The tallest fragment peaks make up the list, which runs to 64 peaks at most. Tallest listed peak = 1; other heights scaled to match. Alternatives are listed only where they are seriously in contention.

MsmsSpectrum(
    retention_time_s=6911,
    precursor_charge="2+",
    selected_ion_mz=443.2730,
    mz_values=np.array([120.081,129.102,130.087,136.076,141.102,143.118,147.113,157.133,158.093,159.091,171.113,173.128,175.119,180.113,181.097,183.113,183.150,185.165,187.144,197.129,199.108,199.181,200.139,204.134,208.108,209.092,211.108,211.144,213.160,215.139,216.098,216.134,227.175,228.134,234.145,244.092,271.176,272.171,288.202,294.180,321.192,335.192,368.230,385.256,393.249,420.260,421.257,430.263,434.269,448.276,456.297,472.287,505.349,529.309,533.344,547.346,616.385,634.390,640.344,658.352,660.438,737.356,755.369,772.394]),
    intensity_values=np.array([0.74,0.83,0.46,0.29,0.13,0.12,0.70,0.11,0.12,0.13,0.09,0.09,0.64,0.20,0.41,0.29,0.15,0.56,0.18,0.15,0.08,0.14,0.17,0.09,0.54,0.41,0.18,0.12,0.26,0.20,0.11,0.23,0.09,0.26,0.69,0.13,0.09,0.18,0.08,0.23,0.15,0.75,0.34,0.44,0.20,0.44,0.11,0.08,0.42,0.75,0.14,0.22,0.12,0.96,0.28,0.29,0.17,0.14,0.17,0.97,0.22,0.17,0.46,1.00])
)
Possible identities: {"QPLVITSK": "99%"}
Modified residues: none | Formula: C40H72N10O12 | Calculated mass: 884.5331 Da | Mass error: -1.9 ppm | Explained intensity: 36% | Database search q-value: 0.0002 | Protein: Protein-glutamine gamma-glutamyltransferase 4 (Tgm4, Q8BZH1) | Residues: 587-594 | Species: Mus musculus | Measured neutral mass: 884.531 Da | Order not fixed by the main ion series: Q1-L3
Matched peaks: 129.102 y1-H2O, 130.087 y1-NH3, 147.113 y1, 208.108 b2-H2O, 209.092 b2-NH3, 216.134 y2-H2O, 234.145 y2, 321.192 b3-H2O, 335.192 y3, 420.260 b4-H2O, 430.263 y4-H2O, 434.269 precursor-H2O²⁺, 448.276 y4, 533.344 b5-H2O, 547.346 y5, 634.390 b6-H2O

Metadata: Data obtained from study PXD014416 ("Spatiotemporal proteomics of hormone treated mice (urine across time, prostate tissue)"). organism=Mus musculus. Sample details: material: prostate; treatment: untreated; time: 8 weeks. Digestion of the proteins employed trypsin. Instrument used: Q Exactive. Fragmentation used: HCD.